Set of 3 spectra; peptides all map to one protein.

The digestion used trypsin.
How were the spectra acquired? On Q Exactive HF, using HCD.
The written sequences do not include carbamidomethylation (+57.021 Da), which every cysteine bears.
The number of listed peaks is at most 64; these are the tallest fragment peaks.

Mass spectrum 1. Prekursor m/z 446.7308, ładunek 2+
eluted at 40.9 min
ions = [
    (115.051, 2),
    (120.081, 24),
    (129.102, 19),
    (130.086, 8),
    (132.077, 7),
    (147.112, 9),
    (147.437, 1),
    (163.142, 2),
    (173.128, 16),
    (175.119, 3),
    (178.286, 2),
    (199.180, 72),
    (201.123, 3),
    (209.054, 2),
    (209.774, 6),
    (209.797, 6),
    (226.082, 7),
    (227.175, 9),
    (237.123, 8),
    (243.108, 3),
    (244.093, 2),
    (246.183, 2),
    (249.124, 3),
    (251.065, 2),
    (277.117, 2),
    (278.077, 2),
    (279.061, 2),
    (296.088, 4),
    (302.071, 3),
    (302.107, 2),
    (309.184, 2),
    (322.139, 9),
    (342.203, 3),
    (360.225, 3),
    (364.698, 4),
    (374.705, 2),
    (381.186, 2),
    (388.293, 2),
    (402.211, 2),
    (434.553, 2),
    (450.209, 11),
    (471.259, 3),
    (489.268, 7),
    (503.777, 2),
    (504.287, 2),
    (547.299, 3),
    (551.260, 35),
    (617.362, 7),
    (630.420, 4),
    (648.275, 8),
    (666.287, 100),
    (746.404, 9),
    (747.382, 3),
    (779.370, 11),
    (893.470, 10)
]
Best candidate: LIDTGMSR
Confidence: 0.99
Next best: n/a
Marked peaks: y6 = 666.287, a2 = 199.180, y5 = 551.260, y4 = 450.209, y7 = 779.370, b2 = 227.175, y6-18 = 648.275, y1 = 175.119, b3 = 342.203, y7-18^2+ = 381.186
Probably co-isolated: NQSIFEKENVK (3+, m/z 445.90): y1 = 147.112, b2 = 243.108, y2 = 246.183, y3 = 360.225, y4 = 489.268, y5 = 617.362, y6 = 746.404, y7 = 893.470

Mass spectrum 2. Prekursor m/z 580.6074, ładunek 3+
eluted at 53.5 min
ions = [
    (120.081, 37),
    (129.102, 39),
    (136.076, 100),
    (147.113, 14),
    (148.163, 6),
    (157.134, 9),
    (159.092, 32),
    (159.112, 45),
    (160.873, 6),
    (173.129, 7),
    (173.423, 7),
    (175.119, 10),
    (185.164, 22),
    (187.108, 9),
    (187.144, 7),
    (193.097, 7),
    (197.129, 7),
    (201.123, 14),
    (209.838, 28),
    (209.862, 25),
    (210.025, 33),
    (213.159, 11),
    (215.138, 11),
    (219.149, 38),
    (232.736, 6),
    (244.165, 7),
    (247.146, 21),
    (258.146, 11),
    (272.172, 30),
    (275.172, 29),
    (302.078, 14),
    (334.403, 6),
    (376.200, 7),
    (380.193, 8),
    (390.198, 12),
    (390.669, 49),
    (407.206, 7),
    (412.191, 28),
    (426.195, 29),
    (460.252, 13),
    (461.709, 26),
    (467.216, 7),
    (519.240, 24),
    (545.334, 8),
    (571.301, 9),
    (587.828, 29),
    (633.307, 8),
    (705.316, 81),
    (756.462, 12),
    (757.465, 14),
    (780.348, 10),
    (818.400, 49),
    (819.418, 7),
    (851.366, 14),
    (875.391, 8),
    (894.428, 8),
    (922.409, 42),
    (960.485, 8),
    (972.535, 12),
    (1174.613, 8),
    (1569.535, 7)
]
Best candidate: YSRPEM[Oxidation]AAIWEDQK
Confidence: 0.99
Next best: n/a
Marked peaks: imm. Y = 136.076, y5 = 705.316, y6 = 818.400, b6^2+ = 390.669, b8 = 922.409, y1-18 = 129.102, imm. W = 159.092, b7^2+ = 426.195, y2 = 275.172, b8^2+ = 461.709, y4 = 519.240, b7 = 851.366, y1 = 147.113, y3 = 390.198, y2-17 = 258.146, b6 = 780.348, b5 = 633.307, y8 = 960.485, b3 = 407.206

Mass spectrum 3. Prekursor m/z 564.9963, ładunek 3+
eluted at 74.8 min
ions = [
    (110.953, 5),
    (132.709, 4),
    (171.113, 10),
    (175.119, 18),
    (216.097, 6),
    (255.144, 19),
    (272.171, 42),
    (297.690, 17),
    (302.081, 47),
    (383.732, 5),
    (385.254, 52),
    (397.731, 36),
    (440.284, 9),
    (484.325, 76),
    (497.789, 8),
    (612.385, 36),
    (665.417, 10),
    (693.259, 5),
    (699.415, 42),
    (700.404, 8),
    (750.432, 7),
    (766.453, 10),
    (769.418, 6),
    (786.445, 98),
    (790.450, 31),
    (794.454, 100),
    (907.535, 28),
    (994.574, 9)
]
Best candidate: LGIRPQEISSQVLPR
Confidence: 0.99
Next best: n/a
Marked peaks: b7 = 794.454, y7 = 786.445, y4 = 484.325, y3 = 385.254, y6 = 699.415, y2 = 272.171, b7^2+ = 397.731, y5 = 612.385, y14^2+ = 790.450, b8 = 907.535, y2-17 = 255.144, y1 = 175.119, b6 = 665.417, a7 = 766.453, b2 = 171.113, b9 = 994.574, b9^2+ = 497.789, y7-17 = 769.418, internal SQ = 216.097

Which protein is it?
Adenylosuccinate lyase (BSQ49_03460, A0A3S6QMZ9, Liquorilactobacillus hordei).

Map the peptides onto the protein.
YSRPEMAAIWEDQK (5-18), LGIRPQEISSQVLPR (202-216), LIDTGMSR (361-368).

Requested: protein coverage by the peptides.
Coverage: 37 of 431 residues, 9%.